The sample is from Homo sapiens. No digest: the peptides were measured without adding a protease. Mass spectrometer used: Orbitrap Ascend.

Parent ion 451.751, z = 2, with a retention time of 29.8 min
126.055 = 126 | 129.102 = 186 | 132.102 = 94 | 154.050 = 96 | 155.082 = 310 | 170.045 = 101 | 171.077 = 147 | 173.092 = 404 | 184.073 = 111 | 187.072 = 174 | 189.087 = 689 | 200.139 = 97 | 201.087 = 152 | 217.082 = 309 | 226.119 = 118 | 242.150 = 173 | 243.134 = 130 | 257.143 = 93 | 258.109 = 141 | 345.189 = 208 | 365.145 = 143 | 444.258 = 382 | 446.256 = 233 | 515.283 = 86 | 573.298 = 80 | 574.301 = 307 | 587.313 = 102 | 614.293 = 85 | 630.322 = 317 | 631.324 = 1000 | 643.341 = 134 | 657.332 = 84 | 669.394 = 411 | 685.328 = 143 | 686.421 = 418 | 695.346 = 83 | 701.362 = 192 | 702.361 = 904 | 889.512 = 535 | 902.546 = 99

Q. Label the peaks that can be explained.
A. y1 (132.102); y6 (686.421); b2 (217.082); b5 (515.283); b6 (643.341); y2-H2O (242.150); y2-NH3 (243.134); y6-NH3 (669.394); a2 (189.087)

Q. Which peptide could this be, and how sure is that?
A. SEAKVQQL
Confidence: very strong, 99%